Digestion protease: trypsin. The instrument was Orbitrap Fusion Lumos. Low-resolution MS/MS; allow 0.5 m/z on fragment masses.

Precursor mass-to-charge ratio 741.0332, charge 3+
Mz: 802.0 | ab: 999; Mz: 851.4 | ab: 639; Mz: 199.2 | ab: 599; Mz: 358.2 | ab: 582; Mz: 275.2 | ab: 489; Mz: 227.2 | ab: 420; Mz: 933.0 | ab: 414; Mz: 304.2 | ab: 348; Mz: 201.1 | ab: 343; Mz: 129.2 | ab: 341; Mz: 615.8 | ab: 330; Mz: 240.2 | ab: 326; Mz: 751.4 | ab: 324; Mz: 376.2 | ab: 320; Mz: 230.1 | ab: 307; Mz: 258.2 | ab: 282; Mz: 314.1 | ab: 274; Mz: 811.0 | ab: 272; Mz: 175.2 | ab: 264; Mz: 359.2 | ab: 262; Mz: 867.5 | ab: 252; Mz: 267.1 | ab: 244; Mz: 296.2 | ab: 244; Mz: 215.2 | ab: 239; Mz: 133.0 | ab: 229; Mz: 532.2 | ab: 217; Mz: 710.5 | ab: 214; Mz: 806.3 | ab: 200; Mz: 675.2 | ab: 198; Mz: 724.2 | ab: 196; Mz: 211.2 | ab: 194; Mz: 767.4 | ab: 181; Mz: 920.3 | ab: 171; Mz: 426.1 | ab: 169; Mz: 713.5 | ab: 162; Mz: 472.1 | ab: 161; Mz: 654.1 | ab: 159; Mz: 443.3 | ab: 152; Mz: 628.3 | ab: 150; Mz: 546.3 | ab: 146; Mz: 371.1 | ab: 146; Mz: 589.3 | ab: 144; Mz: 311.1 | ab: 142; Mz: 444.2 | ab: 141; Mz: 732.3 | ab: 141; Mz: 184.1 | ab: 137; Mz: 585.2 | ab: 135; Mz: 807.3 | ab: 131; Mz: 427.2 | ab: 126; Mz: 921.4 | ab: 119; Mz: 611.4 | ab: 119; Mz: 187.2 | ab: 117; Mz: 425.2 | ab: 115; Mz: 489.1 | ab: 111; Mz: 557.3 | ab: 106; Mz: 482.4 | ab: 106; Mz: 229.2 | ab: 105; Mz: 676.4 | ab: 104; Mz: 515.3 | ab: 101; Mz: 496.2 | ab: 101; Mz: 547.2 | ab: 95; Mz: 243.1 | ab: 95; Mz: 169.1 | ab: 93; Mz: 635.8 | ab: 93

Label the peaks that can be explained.
175.2 y1, 275.2 b2, 304.2 y2, 358.2 b3-H2O, 376.2 b3, 546.3 y4, 589.3 y9 2+, 654.1 y10 2+, 710.5 y11 2+, 920.3 y7, 921.4 y7 isotope

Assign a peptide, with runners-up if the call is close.
- C(+57.02)NTLISLIEKENMEIEER (firm, 99%)